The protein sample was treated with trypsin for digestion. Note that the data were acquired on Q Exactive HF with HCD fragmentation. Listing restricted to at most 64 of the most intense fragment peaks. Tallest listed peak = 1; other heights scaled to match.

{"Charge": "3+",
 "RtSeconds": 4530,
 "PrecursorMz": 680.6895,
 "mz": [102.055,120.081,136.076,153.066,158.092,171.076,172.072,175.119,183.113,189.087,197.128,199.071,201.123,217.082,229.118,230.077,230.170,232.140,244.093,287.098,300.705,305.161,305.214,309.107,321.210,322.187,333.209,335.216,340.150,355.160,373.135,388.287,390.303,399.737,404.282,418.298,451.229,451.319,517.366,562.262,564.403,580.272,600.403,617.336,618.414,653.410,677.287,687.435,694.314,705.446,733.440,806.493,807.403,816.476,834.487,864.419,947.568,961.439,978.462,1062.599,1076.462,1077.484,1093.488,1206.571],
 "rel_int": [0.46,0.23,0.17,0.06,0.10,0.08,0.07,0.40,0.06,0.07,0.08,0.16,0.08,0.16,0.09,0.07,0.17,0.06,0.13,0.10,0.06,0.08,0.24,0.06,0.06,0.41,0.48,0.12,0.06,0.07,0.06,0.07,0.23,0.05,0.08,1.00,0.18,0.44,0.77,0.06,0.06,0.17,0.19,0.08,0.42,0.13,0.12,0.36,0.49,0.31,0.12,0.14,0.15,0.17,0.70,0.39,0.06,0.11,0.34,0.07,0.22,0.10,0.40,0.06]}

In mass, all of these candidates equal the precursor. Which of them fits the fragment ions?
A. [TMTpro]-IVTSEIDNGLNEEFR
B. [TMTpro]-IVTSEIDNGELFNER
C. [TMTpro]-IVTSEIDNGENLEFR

A = [TMTpro]-IVTSEIDNGLNEEFR.

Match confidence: very high
Ion assignments:
102.06,immonium E
120.08,immonium F
158.09,y1-NH3
171.08,internal TS-H2O
172.07,internal NG
175.12,y1
183.11,internal VT-H2O
189.09,internal TS
199.07,internal SE-H2O
201.12,internal VT
217.08,internal SE
229.12,internal ID
230.08,internal DN
244.09,internal NE
287.10,internal DNG
305.16,y2-NH3
305.21,tag ion
322.19,y2
373.14,internal NEE
390.30,a1
418.30,b1
451.23,y3
517.37,b2
562.26,y4-H2O
580.27,y4
600.40,b3-H2O
618.41,b3
677.29,y5-NH3
687.44,b4-H2O
694.31,y5
705.45,b4
806.49,a5
807.40,y6
816.48,b5-H2O
834.49,b5
864.42,y7
947.57,b6
961.44,y8-NH3
978.46,y8
1062.60,b7
1076.46,y9-NH3
1093.49,y9
1206.57,y10